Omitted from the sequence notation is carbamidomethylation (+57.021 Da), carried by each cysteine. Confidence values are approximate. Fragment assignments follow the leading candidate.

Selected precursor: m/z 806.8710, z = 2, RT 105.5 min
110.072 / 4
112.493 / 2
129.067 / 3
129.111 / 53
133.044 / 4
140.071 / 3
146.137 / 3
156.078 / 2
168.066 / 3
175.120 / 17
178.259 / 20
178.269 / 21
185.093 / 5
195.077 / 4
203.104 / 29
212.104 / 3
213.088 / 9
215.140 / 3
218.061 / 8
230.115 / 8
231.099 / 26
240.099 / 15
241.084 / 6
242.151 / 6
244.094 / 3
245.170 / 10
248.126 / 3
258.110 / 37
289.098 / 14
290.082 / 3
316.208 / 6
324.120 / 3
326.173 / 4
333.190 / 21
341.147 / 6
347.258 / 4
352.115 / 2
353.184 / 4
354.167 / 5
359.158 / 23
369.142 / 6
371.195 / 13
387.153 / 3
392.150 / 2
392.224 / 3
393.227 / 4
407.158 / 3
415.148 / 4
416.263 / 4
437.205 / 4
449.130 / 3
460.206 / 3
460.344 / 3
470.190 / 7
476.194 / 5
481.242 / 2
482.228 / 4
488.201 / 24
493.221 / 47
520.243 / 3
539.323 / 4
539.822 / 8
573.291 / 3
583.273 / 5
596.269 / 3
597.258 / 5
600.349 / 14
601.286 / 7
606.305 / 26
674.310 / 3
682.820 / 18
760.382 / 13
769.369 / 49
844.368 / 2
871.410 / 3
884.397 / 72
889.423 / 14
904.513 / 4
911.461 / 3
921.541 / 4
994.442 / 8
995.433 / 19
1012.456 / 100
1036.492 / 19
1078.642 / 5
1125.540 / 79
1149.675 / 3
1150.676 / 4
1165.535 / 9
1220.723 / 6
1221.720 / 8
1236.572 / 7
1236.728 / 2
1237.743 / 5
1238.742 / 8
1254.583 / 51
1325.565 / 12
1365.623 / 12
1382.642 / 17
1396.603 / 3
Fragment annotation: 175.120 -> y1, 333.190 -> y3, 493.221 -> y4, 606.305 -> y5, 769.369 -> y6, 884.397 -> y7, 1012.456 -> y8, 1125.540 -> y9, 1254.583 -> y10, 1382.642 -> y11, 231.099 -> b2, 359.158 -> b3, 488.201 -> b4, 601.286 -> b5, 844.368 -> b7, 476.194 -> y4-NH3, 994.442 -> y8-H2O, 995.433 -> y8-NH3, 1236.572 -> y10-H2O, 1365.623 -> y11-NH3, 682.820 -> y11-H2O²⁺, 213.088 -> b2-H2O, 341.147 -> b3-H2O, 470.190 -> b4-H2O, 583.273 -> b5-H2O, 203.104 -> a2, 460.206 -> a4, 573.291 -> a5, 218.061 -> internal-CG, 230.115 -> internal-EQ-CO, 240.099 -> internal-EQ-H2O, 242.151 -> internal-LQ, 244.094 -> internal-QD, 258.110 -> internal-EQ, 353.184 -> internal-QEL-H2O, 369.142 -> internal-EQE-H2O, 371.195 -> internal-QEL, 387.153 -> internal-EQE, 407.158 -> internal-QDY, 520.243 -> internal-LQDY, 133.044 -> immonium C(cam)
Rank 1: TEQELQDYICGTR
P(correct): 99%
Formula: C66H105N19O26S; Calculated monoisotopic mass: 1611.7199 Da; Precursor mass error: +4.7 ppm; Bond coverage: 10 of 12; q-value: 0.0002; Species: Rhizobium etli; Measured neutral mass: 1611.727 Da

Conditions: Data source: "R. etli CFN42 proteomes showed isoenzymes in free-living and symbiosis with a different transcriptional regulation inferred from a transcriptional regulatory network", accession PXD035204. Species of origin: Rhizobium etli CFN 42. Recorded for this sample: strain: CFN42; material: bacteroids from root nodules; setting: symbiosis with Phaseolus vulgaris; time: 18 days post-inoculation. Digestion of the proteins employed trypsin. Instrument: LTQ (fragmentation by HCD).